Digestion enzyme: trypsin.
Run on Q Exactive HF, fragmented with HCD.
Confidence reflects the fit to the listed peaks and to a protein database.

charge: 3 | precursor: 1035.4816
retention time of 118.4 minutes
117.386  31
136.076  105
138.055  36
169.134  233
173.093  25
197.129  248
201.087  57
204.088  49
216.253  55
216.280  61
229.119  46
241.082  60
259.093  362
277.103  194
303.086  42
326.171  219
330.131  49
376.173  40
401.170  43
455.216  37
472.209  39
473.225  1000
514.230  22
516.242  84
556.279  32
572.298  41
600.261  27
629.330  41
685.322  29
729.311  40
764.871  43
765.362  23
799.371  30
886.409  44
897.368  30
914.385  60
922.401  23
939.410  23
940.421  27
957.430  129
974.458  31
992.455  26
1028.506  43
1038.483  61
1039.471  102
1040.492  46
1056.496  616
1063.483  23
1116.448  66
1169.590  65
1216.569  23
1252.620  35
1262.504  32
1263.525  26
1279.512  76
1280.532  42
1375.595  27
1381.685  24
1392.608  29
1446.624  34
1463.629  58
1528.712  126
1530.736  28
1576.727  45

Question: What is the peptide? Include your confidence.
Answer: {"AEEAAQENASDYLAIPSENKENSAVPVEE": "99%"}

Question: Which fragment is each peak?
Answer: 277.10 (y2 +EE); 376.17 (y3 +V); 473.23 (y4 +P); 572.30 (y5 +V); 1528.71 (y14); 764.87 (y14^2+); 201.09 (b2 +AE); 330.13 (b3 +E); 401.17 (b4 +A); 472.21 (b5 +A); 600.26 (b6 +Q); 729.31 (b7 +E); 914.39 (b9 +NA); 1116.45 (b11 +SD); 1279.51 (b12 +Y); 1392.61 (b13 +L); 1463.63 (b14 +A); 1576.73 (b15 +I); 259.09 (y2-18); 455.22 (y4-18); 897.37 (b9-17); 1262.50 (b12-17); 1446.62 (b14-17); 173.09 (a2); 169.13 (internal-VP-28); 197.13 (internal-VP); 229.12 (internal-VE); 326.17 (internal-PVE); 556.28 (internal-PSENK); 685.32 (internal-PSENKE); 136.08 (immonium Y)

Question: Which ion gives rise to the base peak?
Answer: The ion at m/z 473.225 is y4, corresponding to the last 4 residues (PVEE), charge 1+.

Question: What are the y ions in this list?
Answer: y2, y3, y4, y5 and y14.